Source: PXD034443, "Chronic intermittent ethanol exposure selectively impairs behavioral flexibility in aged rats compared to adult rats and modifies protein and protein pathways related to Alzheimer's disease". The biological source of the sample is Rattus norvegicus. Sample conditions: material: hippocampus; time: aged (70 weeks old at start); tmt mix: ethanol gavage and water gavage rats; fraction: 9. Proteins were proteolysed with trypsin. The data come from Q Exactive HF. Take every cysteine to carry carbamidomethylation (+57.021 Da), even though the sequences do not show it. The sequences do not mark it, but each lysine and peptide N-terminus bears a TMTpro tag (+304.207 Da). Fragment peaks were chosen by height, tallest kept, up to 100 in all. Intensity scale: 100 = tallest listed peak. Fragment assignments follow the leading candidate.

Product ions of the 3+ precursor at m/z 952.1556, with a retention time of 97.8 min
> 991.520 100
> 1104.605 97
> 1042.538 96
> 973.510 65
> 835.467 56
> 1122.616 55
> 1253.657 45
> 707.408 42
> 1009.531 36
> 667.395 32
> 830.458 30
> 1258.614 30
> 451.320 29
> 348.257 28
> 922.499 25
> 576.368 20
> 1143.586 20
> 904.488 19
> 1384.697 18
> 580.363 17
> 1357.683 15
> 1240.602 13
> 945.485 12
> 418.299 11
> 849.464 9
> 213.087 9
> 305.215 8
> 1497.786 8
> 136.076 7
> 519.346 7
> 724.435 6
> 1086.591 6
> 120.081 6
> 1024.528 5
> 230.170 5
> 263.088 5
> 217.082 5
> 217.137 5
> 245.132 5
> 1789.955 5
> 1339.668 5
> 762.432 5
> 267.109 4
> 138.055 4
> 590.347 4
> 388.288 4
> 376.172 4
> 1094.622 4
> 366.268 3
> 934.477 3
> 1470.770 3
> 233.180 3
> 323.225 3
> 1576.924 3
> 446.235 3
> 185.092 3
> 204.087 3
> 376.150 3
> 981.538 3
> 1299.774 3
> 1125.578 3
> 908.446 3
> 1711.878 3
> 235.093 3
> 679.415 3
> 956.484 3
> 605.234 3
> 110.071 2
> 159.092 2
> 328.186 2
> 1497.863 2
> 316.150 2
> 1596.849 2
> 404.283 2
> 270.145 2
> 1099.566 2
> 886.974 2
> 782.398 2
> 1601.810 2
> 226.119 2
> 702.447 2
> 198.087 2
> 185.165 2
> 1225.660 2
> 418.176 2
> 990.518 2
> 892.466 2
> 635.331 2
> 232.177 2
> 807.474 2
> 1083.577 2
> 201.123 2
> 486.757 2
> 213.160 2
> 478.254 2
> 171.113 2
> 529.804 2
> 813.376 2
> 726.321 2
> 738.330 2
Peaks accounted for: 451.320 (y1) | 580.363 (y2) | 667.395 (y3) | 830.458 (y4) | 945.485 (y5) | 1042.538 (y6) | 1143.586 (y7) | 1258.614 (y8) | 1357.683 (y9) | 1470.770 (y10) | 1601.810 (y11) | 418.299 (b1) | 519.346 (b2) | 576.368 (b3) | 707.408 (b4) | 835.467 (b5) | 922.499 (b6) | 1009.531 (b7) | 1122.616 (b8) | 1253.657 (b9) | 1384.697 (b10) | 1497.786 (b11) | 1596.849 (b12) | 1711.878 (b13) | 1024.528 (y6-18) | 1125.578 (y7-18) | 1240.602 (y8-18) | 1339.668 (y9-18) | 904.488 (b6-18) | 991.520 (b7-18) | 1104.605 (b8-18) | 679.415 (a4) | 807.474 (a5) | 981.538 (a7) | 1094.622 (a8) | 1225.660 (a9) | 185.092 (int(PD-28)) | 185.165 (int(LV-28)) | 201.123 (int(SL)) | 213.087 (int(PD)) | 213.160 (int(LV)) | 217.082 (int(DT)) | 217.137 (int(LM-28)) | 235.093 (int(MM-28)) | 245.132 (int(LM)) | 263.088 (int(MM)) | 316.150 (int(VDT)) | 328.186 (int(LVD)) | 376.150 (int(PDY)) | 376.172 (int(LMM)) | 418.176 (int(TGMQ)) | 136.076 (immonium Y) | 305.215 (intact tag)
Ranked matches:
1. LTGMQSSLMMLVDTPDYSEK - 99%
Modifications: only the fixed ones; Formula: C111[13C]14H206N24[15N]4O40S3; Monoisotopic mass: 2853.4459 Da; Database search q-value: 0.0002; Source protein: Conserved oligomeric Golgi complex subunit 7 (Cog7, Q3T1G7); Position in protein: 154-173; Measured neutral mass: 2853.445 Da